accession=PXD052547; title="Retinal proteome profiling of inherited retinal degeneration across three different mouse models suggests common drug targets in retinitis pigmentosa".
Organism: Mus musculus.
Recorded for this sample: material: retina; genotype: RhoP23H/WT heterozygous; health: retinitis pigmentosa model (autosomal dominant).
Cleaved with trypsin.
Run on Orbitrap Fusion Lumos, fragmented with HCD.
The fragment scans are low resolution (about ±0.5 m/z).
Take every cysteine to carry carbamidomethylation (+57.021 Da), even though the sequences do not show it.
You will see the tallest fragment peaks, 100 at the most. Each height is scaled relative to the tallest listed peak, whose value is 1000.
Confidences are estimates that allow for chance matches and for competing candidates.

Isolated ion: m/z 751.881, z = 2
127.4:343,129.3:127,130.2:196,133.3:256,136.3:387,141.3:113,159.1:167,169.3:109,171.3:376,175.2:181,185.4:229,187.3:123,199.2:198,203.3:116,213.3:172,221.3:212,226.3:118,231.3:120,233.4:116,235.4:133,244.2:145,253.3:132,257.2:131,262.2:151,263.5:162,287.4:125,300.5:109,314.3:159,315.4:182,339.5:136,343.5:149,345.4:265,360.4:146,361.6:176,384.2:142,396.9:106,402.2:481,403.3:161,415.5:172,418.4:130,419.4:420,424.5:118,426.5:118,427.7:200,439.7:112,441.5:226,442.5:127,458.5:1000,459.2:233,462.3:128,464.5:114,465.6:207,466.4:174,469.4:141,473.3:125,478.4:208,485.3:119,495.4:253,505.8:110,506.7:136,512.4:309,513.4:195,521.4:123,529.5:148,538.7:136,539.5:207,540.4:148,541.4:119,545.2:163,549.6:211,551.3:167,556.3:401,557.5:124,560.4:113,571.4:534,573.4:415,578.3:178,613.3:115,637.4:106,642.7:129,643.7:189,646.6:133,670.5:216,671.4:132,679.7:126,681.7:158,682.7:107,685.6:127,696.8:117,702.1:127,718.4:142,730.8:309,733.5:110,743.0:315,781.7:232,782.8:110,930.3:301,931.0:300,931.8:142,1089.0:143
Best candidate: DDNGK(carb)PYVLPSVR [fairly confident, 90%]
Modified residues: carbamylation on K5; Elemental formula: C65H103N19O22; Matched intensity: 27%; Order not fixed by the main ion series: P6-V8, P10-V12
Fragment matches: 175.2 -> y1, 458.5 -> y4, 571.4 -> y5, 930.3 -> y8, 231.3 -> b2, 345.4 -> b3, 402.2 -> b4, 573.4 -> b5, 213.3 -> b2-H2O, 384.2 -> b4-H2O, 556.3 -> b5-NH3, 670.5 -> y6 or b6, 743.0 -> p-H2O^2, 136.3 -> immonium Y, 403.3 -> b4+i